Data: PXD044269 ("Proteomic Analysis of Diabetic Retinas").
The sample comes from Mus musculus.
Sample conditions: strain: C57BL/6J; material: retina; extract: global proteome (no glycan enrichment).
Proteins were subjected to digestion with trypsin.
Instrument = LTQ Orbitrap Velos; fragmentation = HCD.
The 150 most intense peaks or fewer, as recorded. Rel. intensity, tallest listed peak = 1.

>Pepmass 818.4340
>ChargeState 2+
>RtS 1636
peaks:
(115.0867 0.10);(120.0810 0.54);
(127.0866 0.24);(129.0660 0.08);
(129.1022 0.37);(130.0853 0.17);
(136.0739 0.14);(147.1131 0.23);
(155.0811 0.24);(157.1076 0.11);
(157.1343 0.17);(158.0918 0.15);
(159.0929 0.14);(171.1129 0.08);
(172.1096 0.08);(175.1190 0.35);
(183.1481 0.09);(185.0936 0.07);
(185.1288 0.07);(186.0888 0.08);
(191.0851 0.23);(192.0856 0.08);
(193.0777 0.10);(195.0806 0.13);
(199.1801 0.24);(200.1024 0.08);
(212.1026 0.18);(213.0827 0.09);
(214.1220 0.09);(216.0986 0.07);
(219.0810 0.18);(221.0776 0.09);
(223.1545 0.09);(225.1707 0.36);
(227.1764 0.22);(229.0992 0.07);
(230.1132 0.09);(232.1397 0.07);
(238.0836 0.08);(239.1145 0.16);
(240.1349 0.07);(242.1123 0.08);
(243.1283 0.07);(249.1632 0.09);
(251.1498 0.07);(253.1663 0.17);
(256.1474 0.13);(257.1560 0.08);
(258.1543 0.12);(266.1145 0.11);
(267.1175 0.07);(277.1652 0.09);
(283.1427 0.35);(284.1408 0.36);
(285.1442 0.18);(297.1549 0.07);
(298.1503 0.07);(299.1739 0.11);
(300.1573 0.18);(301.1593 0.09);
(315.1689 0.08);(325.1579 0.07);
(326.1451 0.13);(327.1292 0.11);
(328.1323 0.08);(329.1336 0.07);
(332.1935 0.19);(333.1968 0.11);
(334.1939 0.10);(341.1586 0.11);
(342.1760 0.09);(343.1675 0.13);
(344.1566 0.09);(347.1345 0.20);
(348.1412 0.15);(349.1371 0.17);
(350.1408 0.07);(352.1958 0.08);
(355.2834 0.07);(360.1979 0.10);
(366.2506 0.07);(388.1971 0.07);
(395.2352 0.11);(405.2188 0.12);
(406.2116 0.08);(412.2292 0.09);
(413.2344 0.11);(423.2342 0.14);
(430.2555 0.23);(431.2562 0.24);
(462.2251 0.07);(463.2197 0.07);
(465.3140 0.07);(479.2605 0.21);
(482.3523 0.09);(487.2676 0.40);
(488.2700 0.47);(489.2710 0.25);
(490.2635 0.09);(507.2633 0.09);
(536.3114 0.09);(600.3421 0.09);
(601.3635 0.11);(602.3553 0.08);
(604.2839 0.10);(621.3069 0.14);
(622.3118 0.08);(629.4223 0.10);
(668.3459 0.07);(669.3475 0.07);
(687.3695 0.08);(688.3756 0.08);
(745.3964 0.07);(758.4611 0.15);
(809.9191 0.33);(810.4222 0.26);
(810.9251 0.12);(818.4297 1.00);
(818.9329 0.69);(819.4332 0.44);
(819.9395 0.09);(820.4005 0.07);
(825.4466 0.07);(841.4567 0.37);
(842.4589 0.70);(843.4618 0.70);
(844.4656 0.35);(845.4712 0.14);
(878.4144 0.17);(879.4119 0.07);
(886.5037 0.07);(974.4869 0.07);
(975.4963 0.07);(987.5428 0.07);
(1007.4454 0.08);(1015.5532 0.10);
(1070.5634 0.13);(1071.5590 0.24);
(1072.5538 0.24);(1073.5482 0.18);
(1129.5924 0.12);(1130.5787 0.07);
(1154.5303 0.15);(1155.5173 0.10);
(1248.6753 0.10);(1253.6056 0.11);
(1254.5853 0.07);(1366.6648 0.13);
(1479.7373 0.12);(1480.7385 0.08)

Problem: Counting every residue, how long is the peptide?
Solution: Number of residues: 13.

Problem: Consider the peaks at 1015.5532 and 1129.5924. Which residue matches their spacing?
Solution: The two peaks differ by 114.0392; this matches asparagine (N), residue mass 114.0429.

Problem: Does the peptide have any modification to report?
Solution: Negative.

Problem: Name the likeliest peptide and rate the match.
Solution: RLIVFEQENFQGR - 99%

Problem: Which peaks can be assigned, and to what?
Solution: precursor 2+ 818.4297, precursor 2+ M+1 818.9329, Imm-F 120.0810, precursor 2+ M+2 819.4332, y1 175.1190, precursor-NH3 2+ 809.9191, precursor-NH3 2+ M+1 810.4222, IVFE internal 489.2710, y7 878.4144, b2-NH3 253.1663, y9 1154.5303, y1-NH3 158.0918, b6 758.4611, y5 621.3069, y3-NH3 343.1675, y11 1366.6648, precursor-NH3 2+ M+2 810.9251, b9 1129.5924, y12 1479.7373, y10 1253.6056, y1-H2O 157.1076, y5-NH3 604.2839, b8 1015.5532, b5 629.4223, y3 360.1979, precursor 2+ M+3 819.9395, y4 507.2633, b4 482.3523, y12 M+1 1480.7385, y5 M+1 622.3118, y8 1007.4454, y7 M+1 879.4119, b3-NH3 366.2506, y2 232.1397, b7 886.5037, b4-NH3 465.3140, a3 355.2834

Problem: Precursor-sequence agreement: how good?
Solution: The deviation from the calculated m/z of 818.4337 is +0.3 ppm.

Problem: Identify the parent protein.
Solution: Beta-crystallin B1 (Crybb1, Q9WVJ5), residues 58 to 70.

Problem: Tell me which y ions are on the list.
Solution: y1, y2, y3, y4, y5, y7, y8, y9, y10, y11 and y12.